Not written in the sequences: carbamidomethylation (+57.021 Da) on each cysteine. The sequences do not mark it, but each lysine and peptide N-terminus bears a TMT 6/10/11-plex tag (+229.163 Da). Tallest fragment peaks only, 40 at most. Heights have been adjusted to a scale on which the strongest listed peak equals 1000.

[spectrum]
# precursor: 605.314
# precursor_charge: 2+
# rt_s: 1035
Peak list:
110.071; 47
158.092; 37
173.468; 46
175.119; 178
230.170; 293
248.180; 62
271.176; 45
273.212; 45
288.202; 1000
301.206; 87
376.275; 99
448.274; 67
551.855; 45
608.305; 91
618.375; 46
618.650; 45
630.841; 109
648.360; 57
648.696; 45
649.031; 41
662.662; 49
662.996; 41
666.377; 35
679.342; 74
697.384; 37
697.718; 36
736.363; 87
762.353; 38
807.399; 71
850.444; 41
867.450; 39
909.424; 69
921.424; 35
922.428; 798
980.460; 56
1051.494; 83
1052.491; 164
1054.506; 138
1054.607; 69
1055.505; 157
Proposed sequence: AFCAGADLR
Reliability: 0.99
Monoisotopic mass: 1208.6175 Da
From protein: Enoyl-CoA hydratase-like protein (CTHT_0035410, G0S6S3)
Position in protein: 71-79
Species: Chaetomium thermophilum
Annotated peaks:
| m/z | ion |
|---|---|
| 175.119 | y1 |
| 288.202 | y2 |
| 762.353 | y7 |
| 909.424 | y8 |
| 301.206 | b1 |
| 448.274 | b2 |
| 608.305 | b3 |
| 679.342 | b4 |
| 736.363 | b5 |
| 807.399 | b6 |
| 922.428 | b7 |
| 158.092 | y1-NH3 |
| 271.176 | y2-NH3 |
| 273.212 | a1 |
| 230.170 | intact tag |

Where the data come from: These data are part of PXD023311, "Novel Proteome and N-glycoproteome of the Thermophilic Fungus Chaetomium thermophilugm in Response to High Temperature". The sample was taken from Thermochaetoides thermophila. Experimental condition: strain: CGMCC 3.17990; material: mycelium; medium: CCM medium; time: 3 days growth; temperature: 30, 50 and 55 °C mixed in one TMT set; fraction: 6. The proteins underwent trypsin digestion. Tandem mass spectra were obtained on Q Exactive Plus by means of HCD fragmentation.